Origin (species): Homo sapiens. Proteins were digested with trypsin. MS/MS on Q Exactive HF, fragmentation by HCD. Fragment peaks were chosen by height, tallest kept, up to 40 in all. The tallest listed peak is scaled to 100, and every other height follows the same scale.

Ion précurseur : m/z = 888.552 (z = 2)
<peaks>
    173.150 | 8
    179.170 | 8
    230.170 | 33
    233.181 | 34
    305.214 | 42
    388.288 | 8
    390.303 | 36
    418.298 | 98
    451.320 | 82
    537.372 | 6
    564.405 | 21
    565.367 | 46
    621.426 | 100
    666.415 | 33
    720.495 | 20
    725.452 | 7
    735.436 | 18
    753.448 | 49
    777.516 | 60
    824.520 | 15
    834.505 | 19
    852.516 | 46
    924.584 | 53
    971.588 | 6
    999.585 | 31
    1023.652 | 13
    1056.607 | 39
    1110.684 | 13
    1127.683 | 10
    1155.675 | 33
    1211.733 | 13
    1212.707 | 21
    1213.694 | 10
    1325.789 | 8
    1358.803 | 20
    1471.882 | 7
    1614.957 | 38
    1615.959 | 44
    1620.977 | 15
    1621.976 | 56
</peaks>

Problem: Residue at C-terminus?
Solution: Lysine (K).

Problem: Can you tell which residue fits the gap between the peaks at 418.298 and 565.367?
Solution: The separation is 147.069, consistent with phenylalanine (F) at residue mass 147.068.

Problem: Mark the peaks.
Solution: y1 +K(tmtpro) 451.32, y2 +L 564.41, y3 +G 621.43, y4 +V 720.50, y5 +G 777.52, y6 +F 924.58, y7 +V 1023.65, y8 +S 1110.68, y9 +T 1211.73, y10 +F 1358.80, b1 +(tmtpro)-L 418.30, b2 +F 565.37, b3 +T 666.42, b4 +S 753.45, b5 +V 852.52, b6 +F 999.59, b7 +G 1056.61, b8 +V 1155.68, b9 +G 1212.71, b10 +L 1325.79, b4-H2O 735.44, b5-H2O 834.51, a1 390.30, a2 537.37, a4 725.45, a5 824.52, a6 971.59, a8 1127.68, intact tag 305.21

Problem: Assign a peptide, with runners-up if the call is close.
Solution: (tmtpro)-LFTSVFGVGLK(tmtpro) - 99%

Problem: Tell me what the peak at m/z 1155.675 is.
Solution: m/z: 1155.675 | Ion: b8 | Description: the first 8 residues (LFTSVFGV), charge 1+